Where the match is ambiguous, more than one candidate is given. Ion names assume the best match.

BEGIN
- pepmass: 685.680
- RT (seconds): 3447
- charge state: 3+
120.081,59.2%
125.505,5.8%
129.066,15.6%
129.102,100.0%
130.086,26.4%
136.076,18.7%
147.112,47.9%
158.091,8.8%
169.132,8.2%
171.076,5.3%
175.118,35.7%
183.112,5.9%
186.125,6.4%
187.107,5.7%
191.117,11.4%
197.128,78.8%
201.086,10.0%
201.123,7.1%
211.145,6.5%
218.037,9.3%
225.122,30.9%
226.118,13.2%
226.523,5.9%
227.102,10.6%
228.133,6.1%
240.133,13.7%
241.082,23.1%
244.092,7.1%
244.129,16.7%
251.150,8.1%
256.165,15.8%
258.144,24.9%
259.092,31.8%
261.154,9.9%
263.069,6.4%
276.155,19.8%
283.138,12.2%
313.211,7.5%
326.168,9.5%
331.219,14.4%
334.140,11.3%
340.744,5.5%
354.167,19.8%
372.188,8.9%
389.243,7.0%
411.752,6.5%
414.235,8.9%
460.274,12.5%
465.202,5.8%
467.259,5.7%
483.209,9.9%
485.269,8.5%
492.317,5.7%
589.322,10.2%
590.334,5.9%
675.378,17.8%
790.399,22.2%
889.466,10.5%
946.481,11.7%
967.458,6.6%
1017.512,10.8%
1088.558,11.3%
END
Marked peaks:
147.112 y1 +K
276.155 y2 +E
389.243 y3 +I
460.274 y4 +A
589.322 y5 +E
946.481 y8 +NDK
1017.512 y9 +A
1088.558 y10 +A
225.122 b2 +(pyro)-QI
354.167 b3 +E
483.209 b4 +E
967.458 b9
129.102 y1-H2O
130.086 y1-NH3
258.144 y2-H2O
465.202 b4-H2O
197.128 a2
326.168 a3
244.092 int. AGD
256.165 int. LAA
372.188 int. AGDK
414.235 int. GDKL
Possible sequences: {"(pyro)-QIEEAGDKLAANDKEAIEK": 0.99}
Modifications: cyclisation to pyroglutamate on the N-terminus | Bonds covered: 11 of 18 | Protein: Chaperone protein DnaK (dnaK, B4F2V5) | Order not fixed by the main ion series: Q1-I2, A5-L9, N12-K14

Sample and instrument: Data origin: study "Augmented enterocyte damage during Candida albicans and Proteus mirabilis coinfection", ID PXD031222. Species listed for the study: Candida albicans and Proteus mirabilis HI4320. Recorded for this sample: strain: HI4320; medium: KBM cell culture medium; treatment: none (unconditioned medium); time: 5 h. enzyme=trypsin. For these measurements the instrument was Q Exactive HF.